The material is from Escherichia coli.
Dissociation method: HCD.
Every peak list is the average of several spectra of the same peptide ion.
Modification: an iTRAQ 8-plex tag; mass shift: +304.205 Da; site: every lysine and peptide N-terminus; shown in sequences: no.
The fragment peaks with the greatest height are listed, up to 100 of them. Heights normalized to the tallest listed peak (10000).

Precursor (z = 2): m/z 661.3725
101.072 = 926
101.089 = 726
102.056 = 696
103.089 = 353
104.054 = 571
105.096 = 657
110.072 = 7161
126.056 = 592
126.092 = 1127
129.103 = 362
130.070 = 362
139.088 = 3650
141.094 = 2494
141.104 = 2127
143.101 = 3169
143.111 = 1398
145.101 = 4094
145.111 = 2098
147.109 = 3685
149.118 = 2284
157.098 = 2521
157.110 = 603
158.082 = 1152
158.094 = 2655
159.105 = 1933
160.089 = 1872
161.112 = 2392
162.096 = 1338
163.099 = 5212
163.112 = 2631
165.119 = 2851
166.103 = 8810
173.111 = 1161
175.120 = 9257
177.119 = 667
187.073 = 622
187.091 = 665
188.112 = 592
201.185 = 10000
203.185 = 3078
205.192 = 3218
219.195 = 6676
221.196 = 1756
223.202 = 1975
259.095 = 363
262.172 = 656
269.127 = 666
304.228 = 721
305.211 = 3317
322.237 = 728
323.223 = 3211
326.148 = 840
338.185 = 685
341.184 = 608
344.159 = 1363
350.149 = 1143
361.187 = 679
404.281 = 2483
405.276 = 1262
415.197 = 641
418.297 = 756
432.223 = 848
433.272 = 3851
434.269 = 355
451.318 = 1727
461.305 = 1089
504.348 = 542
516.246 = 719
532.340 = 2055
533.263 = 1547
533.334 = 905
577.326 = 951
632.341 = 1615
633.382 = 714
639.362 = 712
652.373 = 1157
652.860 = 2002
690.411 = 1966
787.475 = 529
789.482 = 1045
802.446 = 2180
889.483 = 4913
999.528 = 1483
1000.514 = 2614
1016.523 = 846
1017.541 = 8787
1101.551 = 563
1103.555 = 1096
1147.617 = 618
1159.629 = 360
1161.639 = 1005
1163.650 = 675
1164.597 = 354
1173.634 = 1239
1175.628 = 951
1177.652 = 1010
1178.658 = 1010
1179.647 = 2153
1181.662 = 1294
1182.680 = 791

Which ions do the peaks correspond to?
ion	m/z
Imm-Q	101.072
Imm-E	102.056
y1-H2O	157.110
y1-NH3	158.094
y1	175.120
cleaved tag	305.211
y3-NH3	344.159
y3	361.187
a1	405.276
y4-NH3	415.197
y4	432.223
b1	433.272
b1 13C	434.269
y5-NH3	516.246
y5	533.263
b3	577.326
y6	632.341
p-H2O^2	652.373
p-NH3^2	652.860
b4	690.411
b5	789.482
y8	802.446
y9	889.483
b9	1147.617

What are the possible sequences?
QSGLVTAGER
Confidence: 99%
Competing matches: none found

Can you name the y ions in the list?
y1, y3, y4, y5, y6, y8 and y9.